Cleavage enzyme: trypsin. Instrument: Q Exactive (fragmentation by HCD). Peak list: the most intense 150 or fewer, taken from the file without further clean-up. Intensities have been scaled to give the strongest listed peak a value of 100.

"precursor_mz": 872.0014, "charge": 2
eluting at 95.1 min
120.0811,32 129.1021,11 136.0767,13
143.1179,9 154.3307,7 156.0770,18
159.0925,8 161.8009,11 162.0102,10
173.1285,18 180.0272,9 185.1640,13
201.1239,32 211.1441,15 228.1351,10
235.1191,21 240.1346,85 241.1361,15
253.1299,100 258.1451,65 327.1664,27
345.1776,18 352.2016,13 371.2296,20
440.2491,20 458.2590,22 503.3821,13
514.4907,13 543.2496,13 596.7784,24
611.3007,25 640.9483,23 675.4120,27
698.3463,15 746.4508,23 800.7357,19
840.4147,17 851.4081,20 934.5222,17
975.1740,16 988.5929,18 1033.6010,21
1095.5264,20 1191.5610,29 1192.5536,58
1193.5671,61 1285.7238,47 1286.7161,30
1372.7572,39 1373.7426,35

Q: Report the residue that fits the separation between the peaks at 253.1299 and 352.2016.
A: The gap comes to 99.0717. The residue that fits is valine (V), residue mass 99.0684.

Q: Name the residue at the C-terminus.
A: Histidine, H.

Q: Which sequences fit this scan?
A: GTVISPAELEAPILVPH (confidence 99%)

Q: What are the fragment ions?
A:
y1 +H 156.08
y2 +P 253.13
y3 +V 352.20
y6 +PIL 675.41
y7 +A 746.45
y9 +LE 988.59
y12 +PAE 1285.72
y13 +S 1372.76
b3 +GTV 258.15
b4 +I 371.23
b5 +S 458.26
y2-18 235.12
b3-18 240.13
b5-18 440.25
b14-18 1373.74
int(TV-28) 173.13
int(TV) 201.12
int(PI) 211.14
int(PAELEA) 611.30
b3-18 isotope 241.14
y12 isotope 1286.72